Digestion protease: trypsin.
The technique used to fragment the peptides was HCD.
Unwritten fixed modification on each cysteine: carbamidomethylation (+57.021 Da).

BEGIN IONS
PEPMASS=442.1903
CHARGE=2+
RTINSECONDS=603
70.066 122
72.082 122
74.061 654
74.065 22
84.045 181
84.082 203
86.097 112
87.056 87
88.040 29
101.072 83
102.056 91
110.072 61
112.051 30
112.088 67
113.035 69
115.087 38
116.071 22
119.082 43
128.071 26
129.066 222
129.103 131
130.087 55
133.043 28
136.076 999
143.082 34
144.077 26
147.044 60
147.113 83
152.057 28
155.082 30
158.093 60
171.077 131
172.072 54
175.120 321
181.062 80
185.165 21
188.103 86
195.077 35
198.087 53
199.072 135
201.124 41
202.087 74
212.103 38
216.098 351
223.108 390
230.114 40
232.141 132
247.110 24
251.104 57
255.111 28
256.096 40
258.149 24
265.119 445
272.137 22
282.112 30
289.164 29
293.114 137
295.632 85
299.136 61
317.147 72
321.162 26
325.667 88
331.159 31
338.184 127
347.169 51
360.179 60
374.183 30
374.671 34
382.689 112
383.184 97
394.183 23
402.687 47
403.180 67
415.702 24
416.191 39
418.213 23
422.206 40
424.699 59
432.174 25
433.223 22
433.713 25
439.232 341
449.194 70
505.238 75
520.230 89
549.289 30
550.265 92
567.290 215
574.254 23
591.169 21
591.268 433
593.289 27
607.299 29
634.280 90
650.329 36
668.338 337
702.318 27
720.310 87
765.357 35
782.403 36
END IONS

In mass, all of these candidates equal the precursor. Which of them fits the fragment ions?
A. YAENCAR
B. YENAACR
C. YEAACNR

Candidate C: YEAACNR. b and y ions matched to peaks: 3 for A, 4 for B and 7 for C.

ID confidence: 99%
What each peak is:
84.045	imm. E-H2O
87.056	imm. N
102.056	imm. E
112.088	imm. R-NH3
133.043	imm. C(cam)
136.076	imm. Y
158.093	y1-NH3
175.120	y1
265.119	a2
272.137	y2-NH3
289.164	y2
293.114	b2
449.194	y3
520.230	y4
591.268	y5
720.310	y6